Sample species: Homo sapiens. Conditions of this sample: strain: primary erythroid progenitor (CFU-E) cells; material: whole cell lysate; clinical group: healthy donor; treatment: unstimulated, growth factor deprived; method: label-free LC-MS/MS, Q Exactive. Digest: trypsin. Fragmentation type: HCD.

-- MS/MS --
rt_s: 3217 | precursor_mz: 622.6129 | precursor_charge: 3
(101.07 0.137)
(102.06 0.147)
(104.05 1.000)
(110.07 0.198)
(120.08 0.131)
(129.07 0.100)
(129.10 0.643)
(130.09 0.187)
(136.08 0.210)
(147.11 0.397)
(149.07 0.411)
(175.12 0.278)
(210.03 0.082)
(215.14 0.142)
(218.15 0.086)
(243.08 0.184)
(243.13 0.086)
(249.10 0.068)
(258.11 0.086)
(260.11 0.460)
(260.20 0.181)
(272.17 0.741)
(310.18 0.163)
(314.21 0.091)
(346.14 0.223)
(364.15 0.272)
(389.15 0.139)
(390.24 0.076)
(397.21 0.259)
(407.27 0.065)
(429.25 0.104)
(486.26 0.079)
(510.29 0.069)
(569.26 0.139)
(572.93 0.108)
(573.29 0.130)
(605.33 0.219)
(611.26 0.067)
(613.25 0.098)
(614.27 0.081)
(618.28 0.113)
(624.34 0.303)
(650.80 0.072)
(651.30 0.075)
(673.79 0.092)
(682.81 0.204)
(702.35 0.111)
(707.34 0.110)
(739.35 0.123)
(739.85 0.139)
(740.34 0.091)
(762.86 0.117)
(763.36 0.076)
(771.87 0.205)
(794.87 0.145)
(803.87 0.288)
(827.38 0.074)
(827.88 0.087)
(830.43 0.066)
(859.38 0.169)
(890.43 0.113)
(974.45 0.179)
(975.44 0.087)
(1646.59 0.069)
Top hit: MQEIEEM(+15.99)EKESGPGQK, 99%
Source protein: SRSF protein kinase 1 (SRPK1, Q96SB4)
Location: 286-301
Measured neutral mass: 1864.817 Da
Identified fragments: imm(Q) = 101.07, imm(E) = 102.06, imm(M) = 104.05, y1-H2O = 129.10, y1-NH3 = 130.09, y1 = 147.11, b2-NH3 = 243.08, b2 = 260.11, b3 = 389.15, y4 = 429.25, y5 = 486.26, y6 = 573.29, b5-H2O = 613.25, y11++ = 618.28, y12-CH4SO++ = 650.80, y12-CH4SO++ M+1 = 651.30, y12-H2O++ = 673.79, y12++ = 682.81, y7 = 702.35, y13++ = 739.35, y13++ M+1 = 739.85, y14-CH4SO++ = 771.87, y14-H2O++ = 794.87, y14++ = 803.87, y8 = 830.43, y15-NH3++ = 859.38